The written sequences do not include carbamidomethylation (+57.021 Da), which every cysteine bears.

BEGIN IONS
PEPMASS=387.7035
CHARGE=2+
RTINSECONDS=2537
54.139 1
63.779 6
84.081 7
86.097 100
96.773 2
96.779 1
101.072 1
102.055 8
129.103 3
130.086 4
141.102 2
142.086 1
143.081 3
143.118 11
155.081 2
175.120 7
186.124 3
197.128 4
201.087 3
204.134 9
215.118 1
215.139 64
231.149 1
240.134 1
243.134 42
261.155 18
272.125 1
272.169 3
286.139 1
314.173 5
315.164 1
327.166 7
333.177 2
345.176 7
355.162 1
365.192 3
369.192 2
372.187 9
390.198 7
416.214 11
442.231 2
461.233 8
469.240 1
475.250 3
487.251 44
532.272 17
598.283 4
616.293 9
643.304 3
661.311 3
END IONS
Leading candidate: no confident match
Precursor neutral mass: 773.392 Da

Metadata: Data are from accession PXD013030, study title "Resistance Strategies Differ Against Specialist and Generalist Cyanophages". Recorded for this sample: organism: Synechococcus; treatment: cyanophage infection. The protein sample was treated with trypsin for digestion. Acquisition details: instrument Q Exactive, fragmentation HCD.